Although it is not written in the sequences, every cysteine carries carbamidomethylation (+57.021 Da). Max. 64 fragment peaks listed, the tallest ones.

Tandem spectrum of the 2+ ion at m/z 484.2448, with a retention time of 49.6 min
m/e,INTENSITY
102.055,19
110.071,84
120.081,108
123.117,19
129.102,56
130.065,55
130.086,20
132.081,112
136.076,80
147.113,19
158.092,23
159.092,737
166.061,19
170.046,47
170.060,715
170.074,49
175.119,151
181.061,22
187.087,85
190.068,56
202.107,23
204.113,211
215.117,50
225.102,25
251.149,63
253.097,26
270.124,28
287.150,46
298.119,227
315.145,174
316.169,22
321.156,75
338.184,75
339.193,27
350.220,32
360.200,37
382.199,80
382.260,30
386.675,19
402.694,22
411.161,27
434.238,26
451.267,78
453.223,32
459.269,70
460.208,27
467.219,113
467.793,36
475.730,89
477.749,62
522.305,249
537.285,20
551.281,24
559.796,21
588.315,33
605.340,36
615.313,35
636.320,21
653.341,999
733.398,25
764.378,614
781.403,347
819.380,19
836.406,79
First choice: WQMALYR (99%)
Formula: C45H66N12O10S; Theoretical neutral mass: 966.4746 Da; Explained intensity: 59%; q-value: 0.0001; Protein: Ryanodine receptor 1 (Ryr1, E9PZQ0); Organism: Mus musculus; Measured neutral mass: 966.475 Da; Residues whose order the peaks leave open: none
Peak assignments:
653.341 y5
159.092 imm W
764.378 y6-NH3
781.403 y6
522.305 y4
298.119 b2-NH3
315.145 b2
175.119 y1
475.730 prec-NH3 2+
136.076 imm Y
451.267 y3
321.156 y2-NH3
338.184 y2
287.150 a2
434.238 y3-NH3
158.092 y1-NH3
316.169 internal MAL
636.320 y5-NH3

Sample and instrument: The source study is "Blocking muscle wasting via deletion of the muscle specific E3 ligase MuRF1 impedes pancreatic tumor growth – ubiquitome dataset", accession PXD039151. The sample under study is from Mus musculus. The study asks whether the muscle-specific E3 ubiquitin ligase MuRF1 is required for muscle wasting caused by pancreatic cancer. Wild-type and MuRF1 knockout mice received orthotopic KPC pancreatic tumor cells or saline (sham), and tibialis anterior muscles were collected over tumor progression. This dataset covers the ubiquitinome, measured on pooled muscle samples per group. Sample conditions: material: tibialis anterior muscle (pooled); extract: diGly (K-ε-GG) ubiquitin remnant peptide enrichment. The digesting enzyme was trypsin. Spectra from Orbitrap Fusion Lumos, fragmentation method HCD.